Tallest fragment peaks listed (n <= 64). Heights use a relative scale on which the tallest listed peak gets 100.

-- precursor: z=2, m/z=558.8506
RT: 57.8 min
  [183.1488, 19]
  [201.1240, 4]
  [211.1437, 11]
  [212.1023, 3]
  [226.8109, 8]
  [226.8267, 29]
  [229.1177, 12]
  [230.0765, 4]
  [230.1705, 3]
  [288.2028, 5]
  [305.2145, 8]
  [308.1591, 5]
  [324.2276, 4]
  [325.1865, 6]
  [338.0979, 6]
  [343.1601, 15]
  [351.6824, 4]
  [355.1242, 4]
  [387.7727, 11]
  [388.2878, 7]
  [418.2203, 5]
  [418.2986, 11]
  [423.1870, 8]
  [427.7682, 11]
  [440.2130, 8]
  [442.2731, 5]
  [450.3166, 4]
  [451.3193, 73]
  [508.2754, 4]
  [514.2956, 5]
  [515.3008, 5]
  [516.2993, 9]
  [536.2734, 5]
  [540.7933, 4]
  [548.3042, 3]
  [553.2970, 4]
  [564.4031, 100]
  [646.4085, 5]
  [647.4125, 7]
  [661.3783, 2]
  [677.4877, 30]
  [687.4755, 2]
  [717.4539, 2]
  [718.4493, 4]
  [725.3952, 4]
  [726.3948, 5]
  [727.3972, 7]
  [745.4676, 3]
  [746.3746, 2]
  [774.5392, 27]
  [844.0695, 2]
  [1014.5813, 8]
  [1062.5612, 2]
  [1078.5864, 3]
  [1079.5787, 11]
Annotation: 451.3193 = y1 +K[TMTpro], 564.4031 = y2 +L, 677.4877 = y3 +I, 774.5392 = y4 +P, 387.7727 = y4++, 229.1177 = b2 +LD, 343.1601 = b3 +N, 440.2130 = b4 +P, 553.2970 = b5 +I, 423.1870 = b4-NH3, 536.2734 = b5-NH3, 201.1240 = a2, 183.1488 = internal PI-CO, 211.1437 = internal PI, 212.1023 = internal NP, 230.0765 = internal DN, 324.2276 = internal PIL, 325.1865 = internal NPI, 305.2145 = cleaved tag
Candidate peptides:
1) LDNPILK[TMTpro] (prob. 95%)
Mods: a TMTpro tag on K7; Chemical formula: C45[13C]7H90N10[15N]2O14; Monoisotopic mass: 1115.6875 Da; Precursor mass error: -0.8 ppm; Share of listed intensity explained: 63%; Cleavages seen: 5 of 6; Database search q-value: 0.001; Precursor neutral mass: 1115.687 Da; Residues the ladder does not order: L1-D2

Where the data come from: Enzyme used for proteolysis: trypsin. Note that the instrument was Orbitrap Fusion Lumos.